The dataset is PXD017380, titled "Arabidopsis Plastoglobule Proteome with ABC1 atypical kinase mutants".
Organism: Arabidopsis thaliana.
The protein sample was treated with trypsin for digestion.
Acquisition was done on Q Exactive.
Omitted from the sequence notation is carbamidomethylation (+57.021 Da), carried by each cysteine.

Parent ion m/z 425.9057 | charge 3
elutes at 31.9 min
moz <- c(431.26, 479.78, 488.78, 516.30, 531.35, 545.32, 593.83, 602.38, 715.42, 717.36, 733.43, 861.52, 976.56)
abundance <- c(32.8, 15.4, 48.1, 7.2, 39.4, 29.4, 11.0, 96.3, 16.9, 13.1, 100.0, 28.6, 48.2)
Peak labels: 733.43 [y(7)], 602.38 [y(6)], 976.56 [y(9)], 488.78 [y(9)^2+], 531.35 [y(5)], 431.26 [y(8)^2+], 545.32 [y(10)^2+], 861.52 [y(8)], 715.42 [y(7)-H2O], 479.78 [y(9)-H2O^2+], 593.83 [y(11)-H2O^2+]
Peptide call: ADIDKMATGLIK
Conf.: 0.99
Calculated monoisotopic mass: 1274.6904 Da; Error: +3.8 ppm